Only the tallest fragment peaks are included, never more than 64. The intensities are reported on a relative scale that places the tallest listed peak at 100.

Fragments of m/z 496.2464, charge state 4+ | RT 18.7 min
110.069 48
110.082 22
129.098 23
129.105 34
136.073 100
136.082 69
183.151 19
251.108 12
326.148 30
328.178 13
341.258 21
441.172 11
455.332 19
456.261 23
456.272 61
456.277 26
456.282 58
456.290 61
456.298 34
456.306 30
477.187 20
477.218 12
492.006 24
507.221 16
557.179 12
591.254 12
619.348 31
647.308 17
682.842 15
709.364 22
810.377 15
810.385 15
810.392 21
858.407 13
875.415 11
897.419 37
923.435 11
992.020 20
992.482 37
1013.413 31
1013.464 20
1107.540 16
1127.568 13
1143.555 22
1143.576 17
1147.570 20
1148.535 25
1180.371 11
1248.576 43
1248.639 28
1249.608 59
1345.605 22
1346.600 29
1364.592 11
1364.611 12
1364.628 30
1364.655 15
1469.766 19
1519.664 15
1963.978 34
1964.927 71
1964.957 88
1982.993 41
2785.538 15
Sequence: KVLDYDTSHIYTGHIYG, probability 90%
Modified residues: none
Explained intensity: 25%
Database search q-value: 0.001
Protein match: Disintegrin and metalloproteinase domain-containing protein 10 (ADAM10, O14672)
Residues: 93-109
Neutral mass: 1980.956 Da
Stretches of unproven order: K1-L3, S8-I10, T12-G17
Peak assignments:
| m/z | ion |
|---|---|
| 110.069 | imm H |
| 136.073 | imm Y |
| 326.148 | internal-TSH |
| 341.258 | b3 |
| 441.172 | internal-DTSH |
| 456.282 | b4 |
| 619.348 | b5 |
| 647.308 | y6 |
| 810.377 | y7 |
| 1147.570 | y10 |
| 1248.576 | y11 |
| 1345.605 | y12-H2O |
| 1346.600 | y12-H2O 13C |

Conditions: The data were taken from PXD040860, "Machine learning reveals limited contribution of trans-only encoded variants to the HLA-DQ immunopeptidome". The sample was prepared from Homo sapiens. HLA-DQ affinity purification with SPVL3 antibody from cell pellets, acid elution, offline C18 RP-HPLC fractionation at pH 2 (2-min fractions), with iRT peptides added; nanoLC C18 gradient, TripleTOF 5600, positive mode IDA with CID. Experimental condition: run type: fraction series; strain: IHW09052; material: HLA-homozygous B lymphoblastoid cells; medium: RPMI with 15% fetal bovine serum and sodium pyruvate; extract: HLA-DQ-bound peptides (SPVL3 antibody affinity eluate); fraction: RP-HPLC fraction 21. The peptides were not produced by a protease digestion step. The experiment used TripleTOF 5600 as its mass spectrometer.